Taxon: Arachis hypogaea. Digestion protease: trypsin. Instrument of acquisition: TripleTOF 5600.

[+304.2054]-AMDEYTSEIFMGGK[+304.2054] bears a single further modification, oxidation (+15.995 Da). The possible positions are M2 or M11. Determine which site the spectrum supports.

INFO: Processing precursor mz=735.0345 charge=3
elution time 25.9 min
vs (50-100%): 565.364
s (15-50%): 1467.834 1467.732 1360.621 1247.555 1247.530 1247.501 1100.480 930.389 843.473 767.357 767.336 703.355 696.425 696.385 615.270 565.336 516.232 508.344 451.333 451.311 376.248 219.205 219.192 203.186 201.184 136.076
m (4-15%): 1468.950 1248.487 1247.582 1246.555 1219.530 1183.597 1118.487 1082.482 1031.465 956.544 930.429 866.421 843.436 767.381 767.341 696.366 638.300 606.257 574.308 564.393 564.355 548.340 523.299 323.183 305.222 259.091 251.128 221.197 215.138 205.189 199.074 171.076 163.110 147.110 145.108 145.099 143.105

The modification resides on M2; written in full, [+304.2054]-AM[+15.9949]DEYTSEIFMGGK[+304.2054]. The modification must be on M2, not on M11, to fit b4 at 767.357, y5 at 843.473 and b8 at 1247.530.

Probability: 99%
Fragment matches: 451.311 = y1, 508.344 = y2, 565.364 = y3, 843.473 = y5, 956.544 = y6, 376.248 = b1, 638.300 = b3, 767.357 = b4, 930.429 = b5, 1031.465 = b6, 1118.487 = b7, 1247.530 = b8, 1360.621 = b9, 548.340 = y3-NH3, 703.355 = b4-CH4SO, 866.421 = b5-CH4SO, 1100.480 = b7-H2O, 136.076 = imm(Y)